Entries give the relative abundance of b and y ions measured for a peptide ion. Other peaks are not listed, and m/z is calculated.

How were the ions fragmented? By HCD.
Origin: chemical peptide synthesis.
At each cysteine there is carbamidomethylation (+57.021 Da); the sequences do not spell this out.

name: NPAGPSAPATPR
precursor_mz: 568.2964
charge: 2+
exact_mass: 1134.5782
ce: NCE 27
peaks:
  212.10: 579  # b2
  272.17: 90  # y2
  283.14: 320  # b3
  340.16: 330  # b4
  373.22: 20  # y3
  398.72: 160  # y8++
  427.23: 60  # y9++
  444.26: 10  # y4
  462.75: 40  # y10++
  511.27: 569  # y11++
  524.25: 20  # b6
  541.31: 599  # y5
  595.28: 60  # b7
  612.35: 110  # y6
  699.38: 60  # y7
  796.43: 789  # y8
  853.45: 999  # y9
  864.42: 10  # b10
  924.49: 190  # y10

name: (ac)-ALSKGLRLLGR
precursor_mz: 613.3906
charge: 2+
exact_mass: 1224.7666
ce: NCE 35
peaks:
  175.12: 999  # y1
  227.14: 699  # b2
  232.14: 280  # y2
  314.17: 170  # b3
  345.22: 170  # y3
  384.74: 40  # b7++
  392.76: 130  # y7++
  441.28: 40  # b8++
  456.81: 240  # y8++
  458.31: 330  # y4
  497.82: 50  # b9++
  499.29: 80  # b5
  500.32: 240  # y9++
  526.33: 50  # b10++
  612.37: 50  # b6
  768.47: 509  # b7
  784.52: 160  # y7
  881.56: 50  # b8
  912.61: 50  # y8
  994.64: 80  # b9
  999.64: 60  # y9
  1051.66: 340  # b10

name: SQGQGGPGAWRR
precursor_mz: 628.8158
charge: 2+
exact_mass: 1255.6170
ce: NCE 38
peaks:
  175.12: 999  # y1
  216.10: 969  # b2
  273.12: 340  # b3
  331.22: 60  # y2
  371.71: 150  # y6++
  400.22: 80  # y7++
  401.18: 50  # b4
  428.73: 240  # y8++
  492.76: 100  # y9++
  521.27: 370  # y10++
  585.30: 130  # y11++
  742.41: 70  # y6
  799.43: 80  # y7
  856.45: 230  # y8
  926.41: 50  # b10
  1041.53: 160  # y10
  1082.51: 190  # b11

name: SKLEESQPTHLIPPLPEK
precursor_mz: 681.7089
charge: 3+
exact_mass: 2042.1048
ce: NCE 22
peaks:
  216.13: 20  # b2
  625.82: 20  # b11++
  680.40: 40  # y6
  682.36: 999  # b12++
  857.95: 20  # y15++
  914.50: 40  # y16++

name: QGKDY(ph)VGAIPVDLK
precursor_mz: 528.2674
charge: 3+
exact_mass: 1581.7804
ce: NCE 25
peaks:
  147.11: 20  # y1
  260.20: 90  # y2
  286.18: 190  # y5++
  342.72: 50  # y6++
  375.22: 20  # y3
  386.16: 30  # b6++
  414.67: 20  # b7++
  450.19: 170  # b8++
  474.29: 10  # y4
  506.73: 60  # b9++
  571.34: 999  # y5
  672.24: 10  # b5
  684.43: 90  # y6
  727.87: 10  # y13++
  755.47: 40  # y7
  771.31: 20  # b6
  812.49: 100  # y8
  828.33: 20  # b7
  899.37: 180  # b8
  1012.45: 30  # b9

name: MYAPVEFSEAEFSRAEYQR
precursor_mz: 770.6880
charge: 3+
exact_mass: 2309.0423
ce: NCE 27
peaks:
  175.12: 20  # y1
  295.11: 270  # b2
  366.15: 130  # b3
  466.24: 20  # y3
  528.76: 20  # y8++
  595.28: 10  # y4
  628.80: 30  # y10++
  666.32: 10  # y5
  693.33: 30  # y11++
  736.84: 100  # y12++
  810.38: 260  # y13++
  874.90: 390  # y14++
  924.43: 180  # y15++
  925.41: 40  # b8
  972.96: 999  # y16++
  1008.48: 529  # y17++
  1090.01: 110  # y18++
  1256.60: 10  # y10

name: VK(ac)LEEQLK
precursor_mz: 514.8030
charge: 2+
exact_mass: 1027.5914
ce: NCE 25
peaks:
  147.11: 50  # y1
  260.20: 30  # y2
  270.18: 519  # b2
  383.27: 90  # b3
  388.26: 20  # y3
  465.27: 290  # y7++
  512.31: 20  # b4
  517.30: 60  # y4
  641.35: 10  # b5
  646.34: 220  # y5
  759.42: 999  # y6
  769.41: 30  # b6
  882.49: 20  # b7
  929.53: 130  # y7

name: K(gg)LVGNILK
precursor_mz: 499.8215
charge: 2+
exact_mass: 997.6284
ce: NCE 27
peaks:
  147.11: 230  # y1
  260.20: 130  # y2
  356.23: 270  # b2
  370.23: 10  # b6++
  373.28: 40  # y3
  455.30: 260  # b3
  487.32: 30  # y4
  512.32: 20  # b4
  544.35: 450  # y5
  626.36: 90  # b5
  643.41: 999  # y6
  739.45: 270  # b6
  756.50: 260  # y7
  852.53: 180  # b7

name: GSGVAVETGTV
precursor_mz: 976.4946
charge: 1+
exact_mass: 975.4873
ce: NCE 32
peaks:
  118.09: 20  # y1
  145.06: 30  # b2
  202.08: 50  # b3
  219.13: 110  # y2
  276.16: 80  # y3
  301.15: 380  # b4
  372.19: 999  # b5
  377.20: 170  # y4
  471.26: 480  # b6
  506.25: 160  # y5
  600.30: 240  # b7
  605.31: 100  # y6
  676.35: 40  # y7
  701.35: 140  # b8
  758.37: 90  # b9
  832.44: 20  # y9
  859.42: 60  # b10

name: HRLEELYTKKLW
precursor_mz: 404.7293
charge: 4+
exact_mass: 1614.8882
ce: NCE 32
peaks:
  147.59: 60  # b2++
  204.13: 40  # b3++
  205.10: 210  # y1
  268.65: 280  # b4++
  294.17: 90  # b2
  318.18: 50  # y2
  333.17: 959  # b5++
  389.71: 609  # b6++
  407.25: 40  # b3
  433.58: 80  # b10+++
  446.28: 140  # y3
  521.77: 40  # b8++
  536.29: 140  # b4
  574.37: 130  # y4
  665.34: 999  # b5
  675.42: 60  # y5
  778.42: 490  # b6
  941.48: 110  # b7
  1042.53: 40  # b8